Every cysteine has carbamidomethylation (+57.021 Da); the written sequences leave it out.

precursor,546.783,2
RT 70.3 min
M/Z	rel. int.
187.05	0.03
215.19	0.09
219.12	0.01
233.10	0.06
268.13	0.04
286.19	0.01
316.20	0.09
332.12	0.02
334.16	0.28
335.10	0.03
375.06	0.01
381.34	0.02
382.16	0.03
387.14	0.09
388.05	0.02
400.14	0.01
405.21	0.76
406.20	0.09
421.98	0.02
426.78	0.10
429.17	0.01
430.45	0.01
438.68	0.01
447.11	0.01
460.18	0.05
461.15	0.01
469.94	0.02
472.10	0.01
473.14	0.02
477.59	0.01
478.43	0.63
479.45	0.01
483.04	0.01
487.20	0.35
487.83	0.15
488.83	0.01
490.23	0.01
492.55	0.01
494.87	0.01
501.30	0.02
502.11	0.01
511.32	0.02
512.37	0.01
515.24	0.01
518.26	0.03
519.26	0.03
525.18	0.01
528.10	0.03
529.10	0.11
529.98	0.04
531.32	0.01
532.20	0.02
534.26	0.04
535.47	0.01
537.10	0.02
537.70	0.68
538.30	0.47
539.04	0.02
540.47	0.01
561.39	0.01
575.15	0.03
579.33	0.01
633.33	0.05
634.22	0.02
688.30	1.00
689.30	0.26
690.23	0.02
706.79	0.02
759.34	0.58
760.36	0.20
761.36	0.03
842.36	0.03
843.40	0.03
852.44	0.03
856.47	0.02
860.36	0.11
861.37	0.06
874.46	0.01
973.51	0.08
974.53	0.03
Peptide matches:
#1 AM(ox)LQDIATLT (prob. 99%)
Mods: oxidation on M2 | Elemental formula: C46H81N11O17S | Share of listed intensity explained: 64% | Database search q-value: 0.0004 | Protein match: Chaperonin GroEL (groEL, P0A6F7) | Position in protein: 287-296 | Species: Escherichia coli | Observed mass: 1091.551 Da
Peak annotations:
ion	m/z
y2	233.10
y3	334.16
y4	405.21
y5	518.26
y6	633.33
b4	460.18
b5	575.15
b6	688.30
b7	759.34
b8	860.36
b9	973.51
y2-H2O	215.19
y3-H2O	316.20
y4-H2O	387.14
y8-H2O	856.47
b8-H2O	842.36
precursor-H2O²⁺	537.70
y4-H2O isotope	388.05
y4 isotope	406.20
b4 isotope	461.15
y6 isotope	634.22
b6 isotope	689.30
b7 isotope	760.36
b8 isotope	861.37
b9 isotope	974.53

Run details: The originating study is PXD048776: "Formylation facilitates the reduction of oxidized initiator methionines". Sample origin: Escherichia coli. The sample: method: C18 nanoLC, Orbitrap Fusion Lumos, positive mode, DDA CID. The protein sample was treated with trypsin for digestion. The fragments were produced by CID. Expect fragment mass errors of up to 0.5 m/z.